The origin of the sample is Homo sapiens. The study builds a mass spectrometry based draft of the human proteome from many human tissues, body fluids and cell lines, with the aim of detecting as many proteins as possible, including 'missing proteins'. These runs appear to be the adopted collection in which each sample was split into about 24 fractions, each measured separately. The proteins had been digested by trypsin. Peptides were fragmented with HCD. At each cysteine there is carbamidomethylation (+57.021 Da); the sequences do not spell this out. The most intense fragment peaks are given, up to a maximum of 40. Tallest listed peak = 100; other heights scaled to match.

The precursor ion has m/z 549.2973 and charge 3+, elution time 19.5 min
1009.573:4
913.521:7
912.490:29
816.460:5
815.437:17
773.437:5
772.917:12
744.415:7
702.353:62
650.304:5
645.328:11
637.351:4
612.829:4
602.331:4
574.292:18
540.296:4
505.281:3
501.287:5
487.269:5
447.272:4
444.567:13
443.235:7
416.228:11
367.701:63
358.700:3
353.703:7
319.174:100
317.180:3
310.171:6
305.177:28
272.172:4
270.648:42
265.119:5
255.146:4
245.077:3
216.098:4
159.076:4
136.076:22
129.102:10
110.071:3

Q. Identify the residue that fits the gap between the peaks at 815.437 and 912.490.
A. Gap 97.053: proline (P), residue mass 97.053.

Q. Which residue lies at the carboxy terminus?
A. R = arginine.

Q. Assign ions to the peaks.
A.
159.076,b2
216.098,b3
255.146,y2-NH3
270.648,b6++
272.172,y2
310.171,b7-H2O++
319.174,b7++
358.700,b8-H2O++
367.701,b8++
416.228,b9++
443.235,b5
505.281,y10++
540.296,b6
574.292,y5
602.331,y12++
645.328,y6
702.353,y7
744.415,y15++
772.917,y16++
815.437,y8
912.490,y9

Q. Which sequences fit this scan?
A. TGGARPPPPLGASSQPR - 99%

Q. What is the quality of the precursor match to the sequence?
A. Expected m/z 549.2971; deviation +0.3 ppm.

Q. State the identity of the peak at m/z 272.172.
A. The ion y2 gives the peak at m/z 272.172; it corresponds to the last 2 residues (PR), charge 1+.

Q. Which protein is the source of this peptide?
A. Beta-1,4-galactosyltransferase 1 (B4GALT1, P15291), residues 79 to 95.

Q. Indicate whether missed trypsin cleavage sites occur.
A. No missed sites.